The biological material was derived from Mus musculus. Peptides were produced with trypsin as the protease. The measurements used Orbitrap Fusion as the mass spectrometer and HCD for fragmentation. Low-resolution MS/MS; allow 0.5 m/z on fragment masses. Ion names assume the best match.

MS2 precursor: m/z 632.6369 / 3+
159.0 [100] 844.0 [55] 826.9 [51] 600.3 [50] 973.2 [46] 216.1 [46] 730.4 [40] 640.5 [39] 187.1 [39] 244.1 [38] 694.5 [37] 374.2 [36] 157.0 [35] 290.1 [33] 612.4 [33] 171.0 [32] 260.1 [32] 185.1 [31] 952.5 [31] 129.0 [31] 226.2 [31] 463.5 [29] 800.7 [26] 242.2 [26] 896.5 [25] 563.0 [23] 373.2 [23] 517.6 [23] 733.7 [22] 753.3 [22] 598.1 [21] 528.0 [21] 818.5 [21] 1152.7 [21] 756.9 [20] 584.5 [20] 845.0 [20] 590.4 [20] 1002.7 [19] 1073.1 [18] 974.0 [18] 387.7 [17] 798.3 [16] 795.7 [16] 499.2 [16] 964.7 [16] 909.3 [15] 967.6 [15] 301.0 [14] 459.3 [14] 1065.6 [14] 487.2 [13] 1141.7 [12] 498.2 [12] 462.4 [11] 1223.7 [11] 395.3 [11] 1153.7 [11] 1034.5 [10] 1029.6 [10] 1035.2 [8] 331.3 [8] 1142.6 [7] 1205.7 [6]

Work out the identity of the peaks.
129.0	y1-H2O
216.1	a2
226.2	b2-H2O
244.1	b2
301.0	b3
462.4	y4
499.2	b10-H2O++
590.4	y5
612.4	y11++
753.3	y6
798.3	y14++
826.9	y15++
952.5	y8
1065.6	y9
1152.7	y10
1153.7	y10 M+1
1205.7	y11-H2O
1223.7	y11

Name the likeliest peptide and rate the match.
NEGENEASLAQYKESVK
Certainty: 99%

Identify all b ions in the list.
b2 and b3.